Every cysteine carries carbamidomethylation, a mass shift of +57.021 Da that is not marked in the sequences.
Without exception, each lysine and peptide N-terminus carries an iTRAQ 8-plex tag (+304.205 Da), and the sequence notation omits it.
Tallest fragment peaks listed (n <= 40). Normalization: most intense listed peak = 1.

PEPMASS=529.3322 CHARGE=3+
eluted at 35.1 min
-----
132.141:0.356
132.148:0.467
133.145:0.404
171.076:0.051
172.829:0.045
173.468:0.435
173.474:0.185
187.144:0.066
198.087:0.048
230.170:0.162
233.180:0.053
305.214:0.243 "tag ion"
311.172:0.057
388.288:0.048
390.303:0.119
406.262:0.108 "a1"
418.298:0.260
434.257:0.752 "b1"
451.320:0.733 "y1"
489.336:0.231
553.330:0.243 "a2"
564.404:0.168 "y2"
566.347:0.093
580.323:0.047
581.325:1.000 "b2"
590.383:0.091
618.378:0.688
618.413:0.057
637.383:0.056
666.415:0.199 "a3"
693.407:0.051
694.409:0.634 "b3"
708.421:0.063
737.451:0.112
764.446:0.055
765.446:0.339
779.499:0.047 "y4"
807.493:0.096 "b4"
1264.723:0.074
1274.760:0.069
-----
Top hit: EFLLNTLK 99%
Modifications: only the fixed ones
Formula: C60[13C]14H124N16[15N]2O19
Calculated mass: 1584.9701 Da
Intensity explained: 47%
Bonds covered: 6 of 7
Protein match: Endoplasmic reticulum transmembrane helix translocase (SPF1, P39986)
Protein's organism: Saccharomyces cerevisiae
Measured neutral mass: 1584.975 Da

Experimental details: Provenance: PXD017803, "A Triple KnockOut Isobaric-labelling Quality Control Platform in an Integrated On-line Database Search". The sample was obtained from Saccharomyces cerevisiae. Enzymatic digestion was performed using trypsin. These are HCD spectra.